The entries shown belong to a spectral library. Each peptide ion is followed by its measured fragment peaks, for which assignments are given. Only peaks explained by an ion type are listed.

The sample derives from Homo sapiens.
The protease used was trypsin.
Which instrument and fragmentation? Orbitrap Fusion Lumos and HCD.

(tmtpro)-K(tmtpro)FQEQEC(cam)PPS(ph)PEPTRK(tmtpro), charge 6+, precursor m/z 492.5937
120.081 36 imm F
195.113 5 PP internal
199.108 4 PT internal
240.098 11 QE-H2O internal
258.108 6 QE internal
305.214 18 whole tag
362.111 4 PPS(ph) internal
369.262 100 b1^2
394.751 4 y4-NH3^2
403.264 40 y4^2
442.796 59 b2^2
451.321 10 y1
464.912 8 y9^3
467.786 4 y5^2
506.825 27 b3^2
516.312 21 y6^2
550.823 33 y7-H3PO4^2
571.347 14 b4^2
599.349 26 y8-H3PO4^2
635.376 5 b5^2
647.875 16 y9-H3PO4^2
699.897 4 b6^2
Confidence: very strong

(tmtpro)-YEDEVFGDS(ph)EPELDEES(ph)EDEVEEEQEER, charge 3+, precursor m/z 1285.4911
120.081 22 imm F
175.119 56 y1
304.161 50 y2
305.214 37 whole tag
433.204 16 y3
455.213 21 PELD internal
468.277 34 b1
561.262 26 y4
597.321 18 b2
690.305 29 y5
712.347 66 b3
813.394 15 a4
819.346 25 y6
841.389 100 b4
912.462 15 a5
940.457 93 b5
948.390 54 y7
1047.459 20 y8
1048.461 20 y8 iso1
1087.524 27 b6
1144.543 17 b7
1176.499 24 y9
1291.522 15 y10
1457.641 15 b10-H3PO4
1489.594 18 y12-H3PO4
Confidence: very strong

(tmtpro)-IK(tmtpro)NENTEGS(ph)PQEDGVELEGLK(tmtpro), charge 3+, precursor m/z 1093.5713
305.214 80 whole tag
355.161 27 PQE internal
390.304 18 a1
418.298 39 b1
451.320 100 y1
470.188 10 PQED internal
564.404 13 y2
604.368 10 b5^2
621.425 57 y3
719.413 9 b7^2
732.458 12 y4-H2O
750.468 27 y4
782.435 8 b9-H3PO4^2
830.959 9 b10-H3PO4^2
850.599 10 b2
863.551 22 y5
959.507 7 b12-H3PO4^2
992.594 17 y6
1148.685 10 y8
1207.728 10 b5
Confidence: very strong

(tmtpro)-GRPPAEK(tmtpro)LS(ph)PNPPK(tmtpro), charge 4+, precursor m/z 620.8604
274.690 24 y2^2
299.685 11 b3-NH3^2
305.215 39 whole tag
323.216 29 y3^2
392.247 7 b5^2
451.320 90 y1
456.765 10 b6^2
486.641 9 b8^3
501.311 8 b2-NH3
518.337 9 b2
548.373 100 y2
596.367 12 parent-H3PO4^4
645.426 84 y3
763.970 13 b9-H3PO4^2
856.521 8 y5
869.516 34 b11-H3PO4^2
Confidence: very strong